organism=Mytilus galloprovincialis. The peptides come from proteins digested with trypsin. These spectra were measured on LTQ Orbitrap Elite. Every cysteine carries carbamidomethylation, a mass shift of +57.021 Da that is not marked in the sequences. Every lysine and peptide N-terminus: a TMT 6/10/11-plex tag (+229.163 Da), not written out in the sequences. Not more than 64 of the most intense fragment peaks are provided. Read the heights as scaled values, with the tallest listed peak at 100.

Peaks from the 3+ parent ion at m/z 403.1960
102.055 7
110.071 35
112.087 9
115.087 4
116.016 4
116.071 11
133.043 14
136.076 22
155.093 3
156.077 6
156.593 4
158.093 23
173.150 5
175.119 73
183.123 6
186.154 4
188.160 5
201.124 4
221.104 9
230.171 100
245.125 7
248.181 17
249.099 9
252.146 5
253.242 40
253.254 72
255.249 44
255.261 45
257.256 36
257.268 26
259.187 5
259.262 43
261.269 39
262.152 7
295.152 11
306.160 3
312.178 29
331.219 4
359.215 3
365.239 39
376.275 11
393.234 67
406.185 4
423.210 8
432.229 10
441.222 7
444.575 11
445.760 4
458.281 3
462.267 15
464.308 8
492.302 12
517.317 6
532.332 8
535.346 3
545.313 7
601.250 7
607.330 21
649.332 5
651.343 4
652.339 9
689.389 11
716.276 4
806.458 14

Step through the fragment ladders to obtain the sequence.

The neutral mass of the precursor (m/z 403.1960, 3+) is 1206.566 Da.

The y series is read from the C-terminus and starts from water plus a proton (19.018):
y1 175.119: +156.101 = R
y2 312.178: +137.059 = H
y3 441.222: +129.044 = E
y4 601.250: +160.028 = C(+57.02)
y5 716.276: +115.026 = D
Remainder from the last y ion to MH+: 491.30 = perhaps V + Y, after taking off the terminal +229.16 (order unknown)

b series read N-terminus first; origin at a proton (1.007):
b1 393.234: +392.227 = Y with the terminal +229.16
b2 492.302: +99.068 = V
b3 607.330: +115.028 = D

The peptide YVDCEHR is the match, with a theoretical mass of 1206.565 Da.

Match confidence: 99%
Fragment annotation: 175.119 y1+ +R; 312.178 y2+ +H; 156.593 y2++; 441.222 y3+ +E; 601.250 y4+ +C; 716.276 y5+ +D; 393.234 b1+ +Y; 492.302 b2+ +V; 607.330 b3+ +D; 158.093 y1-NH3+; 295.152 y2-NH3+; 423.210 y3-H2O+; 365.239 a1+; 464.308 a2+; 102.055 imm(E); 110.071 imm(H); 112.087 imm(R-NH3); 133.043 imm(C(cam)); 136.076 imm(Y); 230.171 whole tag